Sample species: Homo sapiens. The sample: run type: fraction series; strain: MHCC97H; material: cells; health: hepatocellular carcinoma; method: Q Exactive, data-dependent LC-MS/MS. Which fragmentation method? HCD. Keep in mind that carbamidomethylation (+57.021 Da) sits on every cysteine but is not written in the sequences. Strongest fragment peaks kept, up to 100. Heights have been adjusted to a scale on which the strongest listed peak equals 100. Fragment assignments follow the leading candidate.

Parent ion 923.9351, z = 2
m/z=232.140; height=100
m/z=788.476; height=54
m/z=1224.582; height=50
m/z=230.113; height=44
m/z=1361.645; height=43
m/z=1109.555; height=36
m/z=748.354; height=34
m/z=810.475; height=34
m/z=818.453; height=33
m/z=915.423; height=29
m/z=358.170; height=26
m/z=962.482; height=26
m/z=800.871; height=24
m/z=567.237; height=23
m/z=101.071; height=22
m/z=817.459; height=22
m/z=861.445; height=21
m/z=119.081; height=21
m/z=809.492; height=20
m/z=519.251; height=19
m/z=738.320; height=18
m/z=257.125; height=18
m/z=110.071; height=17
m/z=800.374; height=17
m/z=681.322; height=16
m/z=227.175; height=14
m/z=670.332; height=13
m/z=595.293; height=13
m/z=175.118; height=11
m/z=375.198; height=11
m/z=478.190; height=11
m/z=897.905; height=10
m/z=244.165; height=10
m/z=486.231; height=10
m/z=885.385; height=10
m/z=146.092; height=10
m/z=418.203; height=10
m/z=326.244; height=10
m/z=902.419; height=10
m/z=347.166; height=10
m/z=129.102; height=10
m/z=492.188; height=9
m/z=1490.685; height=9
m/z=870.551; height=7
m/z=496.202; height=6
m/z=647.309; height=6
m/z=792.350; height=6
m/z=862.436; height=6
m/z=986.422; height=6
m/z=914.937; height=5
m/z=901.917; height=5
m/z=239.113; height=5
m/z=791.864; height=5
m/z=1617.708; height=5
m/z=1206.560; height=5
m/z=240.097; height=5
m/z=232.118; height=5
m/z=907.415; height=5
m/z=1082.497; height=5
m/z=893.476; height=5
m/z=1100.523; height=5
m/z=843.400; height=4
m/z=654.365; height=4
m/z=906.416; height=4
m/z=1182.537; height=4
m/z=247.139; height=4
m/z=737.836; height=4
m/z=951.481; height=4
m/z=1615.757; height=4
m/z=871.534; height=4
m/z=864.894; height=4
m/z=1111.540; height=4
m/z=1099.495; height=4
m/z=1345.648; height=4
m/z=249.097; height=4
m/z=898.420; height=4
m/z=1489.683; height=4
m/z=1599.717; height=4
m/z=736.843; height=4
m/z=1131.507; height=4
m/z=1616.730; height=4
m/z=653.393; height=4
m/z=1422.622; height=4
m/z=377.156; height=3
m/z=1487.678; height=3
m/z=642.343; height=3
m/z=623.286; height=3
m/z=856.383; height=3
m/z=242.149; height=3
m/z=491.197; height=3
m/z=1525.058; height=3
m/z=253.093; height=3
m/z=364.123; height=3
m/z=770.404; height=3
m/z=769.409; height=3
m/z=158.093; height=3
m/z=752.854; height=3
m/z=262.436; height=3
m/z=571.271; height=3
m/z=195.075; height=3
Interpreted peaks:
175.118 y1 +R
232.140 y2 +G
347.166 y3 +D
418.203 y4 +A
519.251 y5 +T
647.309 y6 +Q
748.354 y7 +T
861.445 y8 +L
962.482 y9 +T
1109.555 y10 +F
1224.582 y11 +D
1361.645 y12 +H
681.322 y12++
1489.683 y13 +Q
230.113 b2 +TQ
358.170 b3 +Q
486.231 b4 +Q
623.286 b5 +H
738.320 b6 +D
885.385 b7 +F
986.422 b8 +T
1099.495 b9 +L
1615.757 b14
158.093 y1-NH3
1206.560 y11-H2O
736.843 y13-NH3++
800.374 y14-H2O++
800.871 y14-NH3++
864.894 y15-NH3++
1082.497 b9-NH3
1182.537 b10-H2O
595.293 a5
914.937 precursor-H2O++
915.423 precursor-NH3++
253.093 internal-HD
257.125 internal-QQ
101.071 imm Q
110.071 imm H
Candidate peptides:
* TQQQHDFTLTQTADGR - 99%
Mods: none | Theoretical neutral mass: 1845.8606 Da | Precursor error: -2.7 ppm | Backbone bonds with an ion: 14 of 15 | Observed mass: 1845.856 Da | Order not fixed by the main ion series: T1-Q2